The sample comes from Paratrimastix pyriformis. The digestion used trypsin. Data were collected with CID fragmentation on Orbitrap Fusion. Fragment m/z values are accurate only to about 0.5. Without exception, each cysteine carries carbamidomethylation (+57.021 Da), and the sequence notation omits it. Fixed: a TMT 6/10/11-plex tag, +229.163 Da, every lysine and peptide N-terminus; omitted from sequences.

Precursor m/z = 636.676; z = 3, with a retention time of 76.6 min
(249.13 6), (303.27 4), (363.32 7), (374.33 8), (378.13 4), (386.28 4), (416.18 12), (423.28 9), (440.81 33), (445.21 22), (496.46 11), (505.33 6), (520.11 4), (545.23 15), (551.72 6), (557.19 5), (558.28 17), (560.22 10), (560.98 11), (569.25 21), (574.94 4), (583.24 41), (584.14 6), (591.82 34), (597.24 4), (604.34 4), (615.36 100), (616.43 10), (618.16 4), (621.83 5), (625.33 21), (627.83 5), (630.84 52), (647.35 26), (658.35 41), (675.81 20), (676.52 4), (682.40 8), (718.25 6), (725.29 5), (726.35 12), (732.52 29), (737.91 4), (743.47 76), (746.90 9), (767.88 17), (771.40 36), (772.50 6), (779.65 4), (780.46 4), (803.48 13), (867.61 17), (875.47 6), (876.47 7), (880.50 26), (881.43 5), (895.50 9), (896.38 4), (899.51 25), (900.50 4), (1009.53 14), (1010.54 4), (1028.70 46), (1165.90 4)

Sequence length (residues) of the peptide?
Its length is 15 residues.

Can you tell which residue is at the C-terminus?
Arginine (R)

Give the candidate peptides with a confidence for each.
ADELLQEHQGLAAQR (99%)

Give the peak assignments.
mz,ion
303.27,y2
374.33,y3
416.18,b2
440.81,y8(2+)
445.21,y4
496.46,y9-H2O(2+)
505.33,y9(2+)
545.23,b3
558.28,y5
569.25,y10(2+)
583.24,b8(2+)
615.36,y6
616.43,y6 13C
630.84,parent-H2O(3+)
647.35,b9(2+)
658.35,b4
675.81,b10(2+)
682.40,y12(2+)
726.35,y7-NH3
732.52,b11(2+)
737.91,y13-H2O(2+)
743.47,y7
746.90,y13(2+)
767.88,b12(2+)
771.40,b5
772.50,b5 13C
803.48,b13(2+)
867.61,b14(2+)
880.50,y8
899.51,b6
900.50,b6 13C
1009.53,y9
1028.70,b7

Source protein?
Dynamin-related protein (PAPYR_10702, A0ABQ8U805), residues 708 to 722.